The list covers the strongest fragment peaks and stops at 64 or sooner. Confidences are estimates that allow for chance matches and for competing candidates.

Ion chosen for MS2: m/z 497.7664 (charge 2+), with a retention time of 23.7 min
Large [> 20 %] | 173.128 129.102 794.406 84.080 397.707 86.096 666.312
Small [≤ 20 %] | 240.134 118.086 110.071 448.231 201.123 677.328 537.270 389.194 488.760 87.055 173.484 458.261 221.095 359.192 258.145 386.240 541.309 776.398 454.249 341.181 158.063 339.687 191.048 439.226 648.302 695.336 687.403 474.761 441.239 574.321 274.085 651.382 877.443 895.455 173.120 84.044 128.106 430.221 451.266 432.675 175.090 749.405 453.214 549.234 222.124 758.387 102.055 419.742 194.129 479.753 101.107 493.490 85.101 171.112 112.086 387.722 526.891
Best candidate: SLKEKTSCV - high
Mass error: +1.8 ppm | Protein's organism: Homo sapiens | Residues the ladder does not order: K5-T6
Annotated peaks: 118.086 y1 +V; 221.095 y2 +C; 537.270 y5 +KTS; 666.312 y6 +E; 794.406 y7 +K; 397.707 y7(2+); 454.249 y8(2+) +L; 201.123 b2 +SL; 458.261 b4 +KE; 687.403 b6 +KT; 387.722 b7(2+) +S; 877.443 b8 +C; 439.226 b8(2+); 648.302 y6-H2O; 776.398 y7-H2O; 389.194 y7-NH3(2+); 430.221 b8-H2O(2+); 173.128 a2; 488.760 p-H2O(2+); 191.048 int. SC; 240.134 int. KE-H2O; 258.145 int. KE; 341.181 int. EKT-H2O; 359.192 int. EKT; 386.240 int. KEK; 84.044 imm E-H2O; 84.080 imm K-NH3; 86.096 imm L/I; 101.107 imm K; 102.055 imm E

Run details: Material from Homo sapiens was analysed. Sample details: run type: fraction series; strain: SK-N-MC expressing HLA-A*02:01; material: cells; health: Ewing sarcoma; treatment: interferon gamma; dose: 100 IU/mL; time: 24 h; extract: HLA class I peptides (bb7.2 immunoprecipitation); fraction: 10. Peptides analyzed as is, no protease digest. MS instrument: Orbitrap Fusion | fragmentation: HCD.